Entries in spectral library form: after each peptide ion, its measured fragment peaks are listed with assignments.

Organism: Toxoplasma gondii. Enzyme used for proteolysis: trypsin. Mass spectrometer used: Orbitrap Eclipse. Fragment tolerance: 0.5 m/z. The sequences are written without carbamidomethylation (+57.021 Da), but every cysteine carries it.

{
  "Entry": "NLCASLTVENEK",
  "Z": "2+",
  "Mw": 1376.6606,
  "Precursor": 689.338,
  "Mz": [129.07, 133.04, 147.19, 165.13, 183.11, 200.10, 228.14, 258.18, 276.19, 355.12, 371.14, 372.13, 373.17, 388.23, 390.19, 404.20, 501.26, 519.28, 607.39, 618.39, 639.90, 657.65, 680.18, 681.03, 698.46, 719.49, 729.63, 811.25, 832.53, 889.59, 890.67, 919.56, 920.67, 925.81, 973.55, 990.64, 991.62, 1150.64, 1151.62, 1273.68],
  "RelativeIntensity": [26, 22, 14, 13, 20, 100, 43, 13, 32, 12, 15, 12, 14, 23, 23, 21, 17, 37, 14, 19, 12, 23, 18, 27, 12, 42, 16, 12, 21, 18, 29, 55, 16, 16, 13, 40, 21, 77, 25, 13],
  "ion": ["", "", "y1", "", "", "a2", "b2", "y2-H2O", "y2", "", "b3-NH3", "", "y3-NH3", "b3", "y3", "", "y4-H2O", "y4", "", "y5", "", "", "", "", "", "y6", "", "", "y7", "", "", "y8", "y8+i", "", "y9-NH3", "y9", "y9+i", "y10", "y10+i", ""]
}
Reliability: confident, 99%

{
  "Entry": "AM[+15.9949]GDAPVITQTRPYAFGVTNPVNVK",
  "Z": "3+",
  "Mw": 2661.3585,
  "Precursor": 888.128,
  "Mz": [138.10, 219.08, 315.24, 391.05, 398.22, 462.19, 541.28, 556.35, 742.75, 768.52, 771.42, 773.50, 774.66, 811.47, 832.22, 834.49, 858.91, 871.55, 872.50, 876.69, 882.69, 915.76, 946.66, 947.77, 972.25, 973.10, 996.56, 997.62, 1003.32, 1004.32, 1053.71, 1093.11, 1101.42, 1102.22, 1111.61, 1136.60, 1137.44, 1166.70, 1223.26, 1224.40],
  "RelativeIntensity": [56, 19, 22, 18, 27, 19, 26, 32, 19, 18, 18, 20, 20, 18, 21, 24, 22, 19, 18, 25, 66, 64, 60, 31, 39, 18, 44, 26, 35, 32, 40, 19, 100, 95, 38, 30, 39, 22, 95, 20],
  "ion": ["", "b2", "", "b4", "", "b5", "b6-H2O", "y5", "", "", "y7 or b8", "", "", "", "y15^2", "", "", "", "", "", "", "", "y17^2 or b18^2", "", "", "", "", "", "y18^2", "", "", "", "y20^2 or b11", "", "", "y21^2", "", "", "", ""]
}
Reliability: confident, 99%